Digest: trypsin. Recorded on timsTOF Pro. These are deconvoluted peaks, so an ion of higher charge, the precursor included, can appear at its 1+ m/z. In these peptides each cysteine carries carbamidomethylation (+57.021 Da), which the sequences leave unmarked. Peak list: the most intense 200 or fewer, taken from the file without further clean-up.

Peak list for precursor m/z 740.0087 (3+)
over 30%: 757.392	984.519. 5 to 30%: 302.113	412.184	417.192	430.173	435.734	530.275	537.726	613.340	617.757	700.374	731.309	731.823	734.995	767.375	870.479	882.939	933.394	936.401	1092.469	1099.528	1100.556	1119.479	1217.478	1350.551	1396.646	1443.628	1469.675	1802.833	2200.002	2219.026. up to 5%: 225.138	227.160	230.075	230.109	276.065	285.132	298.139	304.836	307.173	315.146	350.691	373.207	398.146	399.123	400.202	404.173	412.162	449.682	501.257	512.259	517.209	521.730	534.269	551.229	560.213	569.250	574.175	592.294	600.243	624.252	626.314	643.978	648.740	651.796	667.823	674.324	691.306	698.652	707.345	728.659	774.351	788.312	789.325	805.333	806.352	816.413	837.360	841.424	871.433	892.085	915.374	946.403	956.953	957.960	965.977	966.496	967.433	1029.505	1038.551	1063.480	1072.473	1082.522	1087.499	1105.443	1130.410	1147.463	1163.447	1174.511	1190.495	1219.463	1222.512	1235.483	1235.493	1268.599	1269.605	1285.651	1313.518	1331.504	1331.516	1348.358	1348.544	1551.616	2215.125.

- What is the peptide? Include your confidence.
  CQKICDQWDNLGSLTHSR [firm, 99%]

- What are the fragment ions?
  230.075	internal DN
276.065	internal CD
302.113	internal WD
307.173	y5(2+)
315.146	internal QW
350.691	y6(2+)
417.192	b3
430.173	internal DQW
512.259	b4-H2O
517.209	internal ICDQ
530.275	b4
551.229	b8-H2O(2+)
613.340	y5
617.757	b9(2+)
643.978	y16(3+)
700.374	y6
707.345	y12(2+)
731.309	b11(2+)
757.392	y7
788.312	b6-NH3
805.333	b6
870.479	y8
915.374	b7-H2O
933.394	b7
956.953	y16-NH3(2+)
966.496	y9-H2O
984.519	y9
1029.505	y17(2+)
1082.522	y10-NH3
1099.528	y10
1119.479	b8
1217.478	b9-NH3
1268.599	y11-NH3
1269.605	y11-NH3 13C
1285.651	y11
1331.516	b10-NH3
1348.544	b10
1396.646	y12-NH3
1443.628	b11-H2O